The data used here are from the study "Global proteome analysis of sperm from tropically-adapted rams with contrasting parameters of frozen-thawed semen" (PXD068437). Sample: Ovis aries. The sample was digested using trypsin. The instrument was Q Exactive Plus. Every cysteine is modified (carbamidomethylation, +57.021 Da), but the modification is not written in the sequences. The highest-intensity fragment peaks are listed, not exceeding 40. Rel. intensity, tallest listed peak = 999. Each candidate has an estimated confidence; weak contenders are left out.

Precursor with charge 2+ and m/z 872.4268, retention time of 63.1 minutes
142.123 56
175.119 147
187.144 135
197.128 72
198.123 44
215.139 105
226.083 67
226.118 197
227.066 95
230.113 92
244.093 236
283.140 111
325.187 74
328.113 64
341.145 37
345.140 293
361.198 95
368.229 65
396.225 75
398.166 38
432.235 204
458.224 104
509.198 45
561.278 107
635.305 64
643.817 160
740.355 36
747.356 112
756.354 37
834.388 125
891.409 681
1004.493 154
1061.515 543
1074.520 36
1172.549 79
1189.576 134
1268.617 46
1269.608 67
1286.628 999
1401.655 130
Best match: ITQDPQGLGSWEAWR
Reliability: very high, 99%
Modifications: none; Chemical formula: C78H114N22O24; Precursor error: +0.8 ppm; Explained intensity: 93%; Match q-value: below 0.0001; Protein match: Sperm acrosome associated 3 (SPACA3, A0AC11C1N0); Position in protein: 132-146
Fragment assignments: 175.119 y1; 361.198 y2; 432.235 y3; 561.278 y4; 747.356 y5; 834.388 y6; 891.409 y7; 1004.493 y8; 1061.515 y9; 1189.576 y10; 1286.628 y11; 643.817 y11++; 1401.655 y12; 215.139 b2; 458.224 b4; 740.355 b7; 1172.549 y10-NH3; 1268.617 y11-H2O; 1269.608 y11-NH3; 635.305 y11-NH3++; 756.354 y13-H2O++; 197.128 b2-H2O; 325.187 b3-H2O; 187.144 a2; 198.123 int PQ-CO; 226.118 int PQ; 230.113 int TQ; 244.093 int QD; 283.140 int PQG; 341.145 int QDP; 345.140 int TQD; 396.225 int PQGL; 398.166 int DPQG